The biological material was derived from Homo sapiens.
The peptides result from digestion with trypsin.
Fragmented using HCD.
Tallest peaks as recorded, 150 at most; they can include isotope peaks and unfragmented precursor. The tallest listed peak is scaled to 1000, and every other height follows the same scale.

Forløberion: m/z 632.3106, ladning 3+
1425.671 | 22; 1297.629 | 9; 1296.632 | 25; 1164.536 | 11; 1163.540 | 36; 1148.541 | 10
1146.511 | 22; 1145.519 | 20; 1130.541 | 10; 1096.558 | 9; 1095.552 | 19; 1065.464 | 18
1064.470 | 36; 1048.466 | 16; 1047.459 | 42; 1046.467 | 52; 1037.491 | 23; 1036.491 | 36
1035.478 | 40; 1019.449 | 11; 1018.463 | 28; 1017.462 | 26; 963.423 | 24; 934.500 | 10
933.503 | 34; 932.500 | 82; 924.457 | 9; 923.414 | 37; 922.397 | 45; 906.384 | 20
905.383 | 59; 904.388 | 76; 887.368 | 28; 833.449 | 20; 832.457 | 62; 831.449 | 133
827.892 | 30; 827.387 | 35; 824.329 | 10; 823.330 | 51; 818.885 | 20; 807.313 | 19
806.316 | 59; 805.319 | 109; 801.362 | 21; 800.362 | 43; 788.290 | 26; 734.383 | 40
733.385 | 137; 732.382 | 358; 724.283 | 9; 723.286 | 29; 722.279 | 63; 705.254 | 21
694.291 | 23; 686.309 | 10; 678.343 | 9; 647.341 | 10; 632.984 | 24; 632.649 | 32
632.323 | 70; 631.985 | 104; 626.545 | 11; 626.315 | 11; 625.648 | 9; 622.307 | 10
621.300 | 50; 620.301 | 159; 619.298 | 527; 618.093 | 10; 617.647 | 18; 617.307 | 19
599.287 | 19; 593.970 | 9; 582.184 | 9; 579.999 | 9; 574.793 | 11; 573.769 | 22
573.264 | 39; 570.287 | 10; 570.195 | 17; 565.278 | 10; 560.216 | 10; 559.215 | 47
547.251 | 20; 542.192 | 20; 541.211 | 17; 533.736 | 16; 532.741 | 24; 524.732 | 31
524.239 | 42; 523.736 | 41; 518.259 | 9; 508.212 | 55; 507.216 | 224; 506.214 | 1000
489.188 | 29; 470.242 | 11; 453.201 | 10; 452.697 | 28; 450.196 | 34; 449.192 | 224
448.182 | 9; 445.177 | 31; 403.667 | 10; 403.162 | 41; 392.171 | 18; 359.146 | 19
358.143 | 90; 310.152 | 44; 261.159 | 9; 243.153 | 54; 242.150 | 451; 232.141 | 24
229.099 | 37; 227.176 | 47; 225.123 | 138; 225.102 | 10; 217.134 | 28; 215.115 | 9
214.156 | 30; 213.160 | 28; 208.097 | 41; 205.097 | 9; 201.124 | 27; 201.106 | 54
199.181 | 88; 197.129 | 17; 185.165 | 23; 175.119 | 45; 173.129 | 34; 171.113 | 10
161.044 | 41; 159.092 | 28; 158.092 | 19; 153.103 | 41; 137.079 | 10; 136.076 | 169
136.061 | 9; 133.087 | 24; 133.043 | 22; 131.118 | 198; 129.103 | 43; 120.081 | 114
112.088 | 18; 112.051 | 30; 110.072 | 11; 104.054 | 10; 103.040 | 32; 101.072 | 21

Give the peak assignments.
101.072: immonium Q
104.054: immonium M
112.088: immonium R-NH3
133.043: immonium C(cam)
136.076: immonium Y
137.079: immonium Y iso1
158.092: y1-NH3
171.113: int(IG)
173.129: int(TV-CO)
175.119: y1
185.165: int(VL-CO)
199.181: int(LI-CO)
201.106: int(PM-CO)
201.124: int(TV)
213.160: int(VL)
214.156: a2
215.115: y2-NH3
225.102: y4^2+
225.123: b2-NH3
227.176: int(LI)
229.099: int(PM)
232.141: y2
242.150: b2
243.153: b2 iso1
310.152: y6^2+
358.143: int(PME)
359.146: int(PME) iso1
392.171: y3
445.177: int(PMES)
449.192: y4
450.196: y4 iso1
470.242: b4
489.188: y5-NH3
506.214: y5
507.216: y5 iso1
559.215: int(PMESN)
560.216: int(PMESN) iso1
599.287: b5
619.298: y6
620.301: y6 iso1
621.300: y6 iso2
622.307: y6 iso3
722.279: int(PMESNY)
723.286: int(PMESNY) iso1
724.283: int(PMESNY) iso2
732.382: y7
733.385: y7 iso1
734.383: y7 iso2
800.362: b7
801.362: b7 iso1
827.387: y15^2+
827.892: y15^2+ iso1
831.449: y8
832.457: y8 iso1
932.500: y9
933.503: y9 iso1
934.500: y9 iso2
963.423: b8
1046.467: b9-H2O
1064.470: b9
1065.464: b9 iso1
1095.552: y10
1096.558: y10 iso1
1145.519: b10-H2O
1146.511: b10-NH3
1163.540: b10
1164.536: b10 iso1
1296.632: y12
1297.629: y12 iso1
1425.671: y13

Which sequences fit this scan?
LQPMESNYTVLIGGC[+57.0215]GR (high)

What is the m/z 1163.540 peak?
The peak at m/z 1163.540 is b10: the first 10 residues (LQPMESNYTV), charge 1+.